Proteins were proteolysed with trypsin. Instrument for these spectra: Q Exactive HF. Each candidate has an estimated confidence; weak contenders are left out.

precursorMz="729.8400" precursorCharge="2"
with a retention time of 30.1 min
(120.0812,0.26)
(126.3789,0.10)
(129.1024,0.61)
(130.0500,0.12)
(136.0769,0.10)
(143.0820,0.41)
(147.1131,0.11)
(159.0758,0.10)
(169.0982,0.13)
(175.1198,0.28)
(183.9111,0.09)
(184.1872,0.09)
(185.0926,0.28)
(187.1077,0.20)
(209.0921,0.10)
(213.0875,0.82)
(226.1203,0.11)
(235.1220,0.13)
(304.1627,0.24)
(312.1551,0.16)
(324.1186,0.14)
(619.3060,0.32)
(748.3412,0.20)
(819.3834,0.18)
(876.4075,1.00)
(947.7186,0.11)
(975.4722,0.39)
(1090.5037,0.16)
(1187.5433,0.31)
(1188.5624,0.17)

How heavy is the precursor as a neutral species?
1457.665 Da [(m/z − 1.00728) × 2].

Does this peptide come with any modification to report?
Modifications to report: none.

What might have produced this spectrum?
AAEPDVGAESVEER (prob. 99%)

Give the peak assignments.
143.0820 = b(2); 169.0982 = int(SV-H2O); 175.1198 = y(1); 185.0926 = int(PD-CO); 187.1077 = int(SV); 213.0875 = int(PD); 304.1627 = y(2); 312.1551 = int(PDV); 619.3060 = y(5); 748.3412 = y(6); 819.3834 = y(7); 876.4075 = y(8); 975.4722 = y(9); 1090.5037 = y(10); 1187.5433 = y(11)

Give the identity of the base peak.
The m/z 876.4075 peak is y(8), meaning the last 8 residues (GAESVEER), charge 1+.

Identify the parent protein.
Uncharacterized protein (IFM60648_08378, A0ABQ1AUQ2, Aspergillus lentulus), residues 20 to 33 (not unique: other genes encoding it, 1).

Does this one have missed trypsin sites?
There are none.

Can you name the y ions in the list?
y1, y2, y5, y6, y7, y8, y9, y10 and y11.